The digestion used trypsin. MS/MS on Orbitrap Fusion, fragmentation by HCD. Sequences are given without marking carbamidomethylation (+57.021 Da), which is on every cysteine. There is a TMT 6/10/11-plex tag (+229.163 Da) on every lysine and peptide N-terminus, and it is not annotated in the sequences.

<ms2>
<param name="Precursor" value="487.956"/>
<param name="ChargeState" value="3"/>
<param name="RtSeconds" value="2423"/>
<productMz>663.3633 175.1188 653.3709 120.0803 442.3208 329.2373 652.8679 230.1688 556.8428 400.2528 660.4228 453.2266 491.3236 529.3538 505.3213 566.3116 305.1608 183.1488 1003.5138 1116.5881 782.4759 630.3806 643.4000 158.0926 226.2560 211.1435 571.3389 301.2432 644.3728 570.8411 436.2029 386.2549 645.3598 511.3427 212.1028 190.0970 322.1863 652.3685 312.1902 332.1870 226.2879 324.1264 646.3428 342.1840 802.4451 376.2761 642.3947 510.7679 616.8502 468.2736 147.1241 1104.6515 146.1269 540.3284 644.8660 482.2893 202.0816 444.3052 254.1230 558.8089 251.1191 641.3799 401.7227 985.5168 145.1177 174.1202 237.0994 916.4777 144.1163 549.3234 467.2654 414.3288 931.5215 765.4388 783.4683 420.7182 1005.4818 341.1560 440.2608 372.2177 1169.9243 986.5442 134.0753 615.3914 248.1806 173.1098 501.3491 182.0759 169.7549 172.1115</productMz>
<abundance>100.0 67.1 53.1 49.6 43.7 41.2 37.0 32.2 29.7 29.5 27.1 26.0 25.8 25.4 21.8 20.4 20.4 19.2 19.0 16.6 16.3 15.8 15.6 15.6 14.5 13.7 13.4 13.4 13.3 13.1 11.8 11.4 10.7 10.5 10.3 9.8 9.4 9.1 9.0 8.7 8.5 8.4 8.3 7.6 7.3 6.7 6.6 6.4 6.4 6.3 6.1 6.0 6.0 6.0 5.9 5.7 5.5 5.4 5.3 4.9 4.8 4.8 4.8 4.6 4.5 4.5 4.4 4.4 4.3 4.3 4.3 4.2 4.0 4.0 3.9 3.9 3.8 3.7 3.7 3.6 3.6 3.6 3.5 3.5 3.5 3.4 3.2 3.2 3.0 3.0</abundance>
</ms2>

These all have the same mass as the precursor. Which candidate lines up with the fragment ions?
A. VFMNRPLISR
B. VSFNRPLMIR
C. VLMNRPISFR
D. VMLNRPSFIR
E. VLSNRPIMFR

Option E: VLSNRPIMFR. b and y ions matched in the spectrum: 4 for A, 3 for B, 7 for C, 3 for D and 15 for E.

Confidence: high
Fragment ions: 120.0803 = Imm-F, 158.0926 = y1-NH3, 175.1188 = y1, 183.1488 = PI-CO internal, 202.0816 = SN internal, 211.1435 = PI internal, 230.1688 = cleaved tag, 301.2432 = a1, 305.1608 = y2-NH3, 322.1863 = y2, 329.2373 = b1, 332.1870 = y5^2+, 342.1840 = PIM internal, 400.2528 = b5^2+, 401.7227 = y6-NH3^2+, 414.3288 = a2, 436.2029 = y3-NH3, 440.2608 = b6-NH3^2+, 442.3208 = b2, 453.2266 = y3, 505.3213 = b7^2+, 510.7679 = y8^2+, 511.3427 = b3-H2O, 529.3538 = b3, 566.3116 = y4, 570.8411 = b8^2+, 571.3389 = b8^2+ isotope, 643.4000 = b4, 644.3728 = b9^2+, 646.3428 = y5-NH3, 663.3633 = y5, 782.4759 = b5-NH3, 802.4451 = y6-NH3, 916.4777 = y7-NH3, 1003.5138 = y8-NH3, 1116.5881 = y9-NH3